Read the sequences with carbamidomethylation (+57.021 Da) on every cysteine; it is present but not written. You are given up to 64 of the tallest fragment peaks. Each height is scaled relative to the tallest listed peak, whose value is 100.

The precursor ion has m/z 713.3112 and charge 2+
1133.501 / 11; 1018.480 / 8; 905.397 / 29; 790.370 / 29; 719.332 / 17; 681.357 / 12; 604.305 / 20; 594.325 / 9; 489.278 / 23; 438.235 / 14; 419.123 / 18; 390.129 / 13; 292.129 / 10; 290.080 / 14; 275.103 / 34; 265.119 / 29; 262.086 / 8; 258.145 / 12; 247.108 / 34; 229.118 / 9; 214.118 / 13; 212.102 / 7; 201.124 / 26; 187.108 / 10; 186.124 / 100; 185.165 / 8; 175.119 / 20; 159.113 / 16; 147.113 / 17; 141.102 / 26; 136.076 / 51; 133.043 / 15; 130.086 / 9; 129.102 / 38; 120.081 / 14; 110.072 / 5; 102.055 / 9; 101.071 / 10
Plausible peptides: {"EYDLDADDINSR": "confident, 99%"}
Modifications: none | Molecular formula: C58H88N16O26 | Precursor mass error: +1.6 ppm | Share of listed intensity explained: 39% | Protein match: Aquaporin-1 (Aqp1, P29975) | Observed mass: 1424.608 Da | Termini: one end was not made by the enzyme | Order taken from the database: E1-Y2, I9-S11
Ions assigned: 136.076: immonium Y, 275.103: b2-H2O, 905.397: y8, 265.119: a2, 790.370: y7, 489.278: y4, 604.305: y5, 175.119: y1, 719.332: y6, 390.129: b3-H2O, 1133.501: y10, 102.055: a1, 1018.480: y9

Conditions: Species: Rattus norvegicus. Experimental condition: method: nanoLC-MS/MS, data-dependent acquisition, label-free. Protease used: trypsin.